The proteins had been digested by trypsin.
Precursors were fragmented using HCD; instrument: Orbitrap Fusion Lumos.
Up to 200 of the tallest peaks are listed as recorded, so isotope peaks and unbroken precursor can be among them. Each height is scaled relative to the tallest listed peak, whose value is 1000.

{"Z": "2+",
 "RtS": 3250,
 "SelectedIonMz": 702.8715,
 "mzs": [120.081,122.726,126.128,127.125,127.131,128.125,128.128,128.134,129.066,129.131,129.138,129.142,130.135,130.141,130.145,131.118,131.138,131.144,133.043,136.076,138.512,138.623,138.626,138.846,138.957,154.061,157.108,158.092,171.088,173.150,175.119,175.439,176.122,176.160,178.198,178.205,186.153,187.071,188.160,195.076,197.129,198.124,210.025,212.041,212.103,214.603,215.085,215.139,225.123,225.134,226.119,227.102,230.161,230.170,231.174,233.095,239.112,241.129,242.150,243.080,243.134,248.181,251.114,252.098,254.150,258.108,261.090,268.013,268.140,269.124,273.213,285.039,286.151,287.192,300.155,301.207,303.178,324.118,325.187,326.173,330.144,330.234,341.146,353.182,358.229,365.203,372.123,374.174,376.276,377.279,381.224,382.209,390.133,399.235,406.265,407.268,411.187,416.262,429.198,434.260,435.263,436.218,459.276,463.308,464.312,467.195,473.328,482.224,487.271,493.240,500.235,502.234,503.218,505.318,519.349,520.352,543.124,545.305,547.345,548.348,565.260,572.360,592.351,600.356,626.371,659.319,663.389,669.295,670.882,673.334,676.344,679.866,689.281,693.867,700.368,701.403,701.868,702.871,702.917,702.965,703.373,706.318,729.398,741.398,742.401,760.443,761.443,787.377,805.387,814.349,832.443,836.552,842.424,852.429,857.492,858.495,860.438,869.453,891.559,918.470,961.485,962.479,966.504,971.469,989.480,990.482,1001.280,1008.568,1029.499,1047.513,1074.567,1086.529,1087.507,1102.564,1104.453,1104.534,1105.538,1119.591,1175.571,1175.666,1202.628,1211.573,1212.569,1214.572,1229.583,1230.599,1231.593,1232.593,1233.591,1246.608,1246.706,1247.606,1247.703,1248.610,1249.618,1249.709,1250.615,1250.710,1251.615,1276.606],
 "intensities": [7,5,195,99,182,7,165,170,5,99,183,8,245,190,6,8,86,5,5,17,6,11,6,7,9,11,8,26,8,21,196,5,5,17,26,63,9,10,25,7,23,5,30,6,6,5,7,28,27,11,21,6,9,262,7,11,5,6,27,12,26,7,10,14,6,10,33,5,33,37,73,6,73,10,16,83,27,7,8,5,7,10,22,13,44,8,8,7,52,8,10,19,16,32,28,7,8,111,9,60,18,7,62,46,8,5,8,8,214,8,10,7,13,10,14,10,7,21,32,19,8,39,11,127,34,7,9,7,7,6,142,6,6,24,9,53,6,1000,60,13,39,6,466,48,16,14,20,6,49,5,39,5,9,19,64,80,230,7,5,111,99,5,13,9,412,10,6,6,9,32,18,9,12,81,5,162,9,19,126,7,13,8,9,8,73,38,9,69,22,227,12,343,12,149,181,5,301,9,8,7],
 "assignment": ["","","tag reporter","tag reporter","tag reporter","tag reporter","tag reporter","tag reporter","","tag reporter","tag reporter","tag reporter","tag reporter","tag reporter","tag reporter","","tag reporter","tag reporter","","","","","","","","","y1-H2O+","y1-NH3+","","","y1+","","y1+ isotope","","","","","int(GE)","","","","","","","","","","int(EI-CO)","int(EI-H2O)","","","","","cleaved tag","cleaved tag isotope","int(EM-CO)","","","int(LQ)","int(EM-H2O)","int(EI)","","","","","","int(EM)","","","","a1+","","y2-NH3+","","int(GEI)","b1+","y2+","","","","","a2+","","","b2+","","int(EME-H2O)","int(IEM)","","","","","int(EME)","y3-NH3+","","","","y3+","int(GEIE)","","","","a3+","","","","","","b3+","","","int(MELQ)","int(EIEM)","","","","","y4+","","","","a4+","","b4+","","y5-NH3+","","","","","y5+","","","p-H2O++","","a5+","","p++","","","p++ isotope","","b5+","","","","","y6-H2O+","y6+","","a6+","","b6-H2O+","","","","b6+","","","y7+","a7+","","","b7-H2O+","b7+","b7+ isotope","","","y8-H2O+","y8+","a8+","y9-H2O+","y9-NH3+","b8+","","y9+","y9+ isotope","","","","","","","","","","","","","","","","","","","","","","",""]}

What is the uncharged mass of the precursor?
Applying (m/z − 1.00728) × 2 yields 1403.728 Da.

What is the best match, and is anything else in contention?
[TMT6plex]-AGEIEMELQR
Probability: 0.99
Likely also present: [TMT6plex]-GFLPPASEK[TMT6plex], charge 2, m/z 702.42; its peaks: 376.276 [y1+] | 434.260 [b2+] | 505.318 [y2+] | 547.345 [b3+] | 592.351 [y3+] | 663.389 [y4+] | 760.443 [y5+] | 857.492 [y6+]